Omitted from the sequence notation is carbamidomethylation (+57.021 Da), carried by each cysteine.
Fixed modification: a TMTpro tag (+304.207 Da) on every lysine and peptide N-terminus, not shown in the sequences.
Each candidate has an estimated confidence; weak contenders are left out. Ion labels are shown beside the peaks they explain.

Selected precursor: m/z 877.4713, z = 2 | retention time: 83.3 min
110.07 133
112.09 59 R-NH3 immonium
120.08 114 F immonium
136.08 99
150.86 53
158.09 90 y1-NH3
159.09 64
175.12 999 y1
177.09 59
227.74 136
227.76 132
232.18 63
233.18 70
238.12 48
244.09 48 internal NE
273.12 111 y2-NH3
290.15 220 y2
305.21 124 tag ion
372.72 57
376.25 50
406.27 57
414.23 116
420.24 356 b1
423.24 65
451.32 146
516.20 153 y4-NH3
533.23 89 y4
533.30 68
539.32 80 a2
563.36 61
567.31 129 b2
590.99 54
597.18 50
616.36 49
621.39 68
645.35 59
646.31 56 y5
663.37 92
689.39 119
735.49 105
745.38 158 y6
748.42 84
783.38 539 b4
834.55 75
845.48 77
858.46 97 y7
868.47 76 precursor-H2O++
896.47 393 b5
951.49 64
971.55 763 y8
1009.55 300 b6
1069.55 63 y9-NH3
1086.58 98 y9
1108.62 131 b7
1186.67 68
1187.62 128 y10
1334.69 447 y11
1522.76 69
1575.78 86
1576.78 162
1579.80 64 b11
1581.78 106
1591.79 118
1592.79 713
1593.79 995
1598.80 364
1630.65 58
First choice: DFTDLIVINEDR 99%
PTMs: only the fixed ones
Elemental formula: C71[13C]7H125N17[15N]2O26
Theoretical neutral mass: 1752.9219 Da
Error: +3.5 ppm
Intensity explained: 54%
Bonds covered: 10 of 11
Source protein: Ribosome production factor 1 (RPF1, Q9H9Y2)
Residues: 191-202
Taxon: Homo sapiens
Observed mass: 1752.928 Da
Order taken from the database: N9-E10

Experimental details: Sample from Homo sapiens. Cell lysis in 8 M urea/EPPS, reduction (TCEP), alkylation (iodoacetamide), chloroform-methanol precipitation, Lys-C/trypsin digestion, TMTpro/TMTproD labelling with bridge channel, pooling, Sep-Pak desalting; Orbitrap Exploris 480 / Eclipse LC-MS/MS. The sample: material: cells. Proteins were subjected to digestion with trypsin. Which fragmentation method? HCD.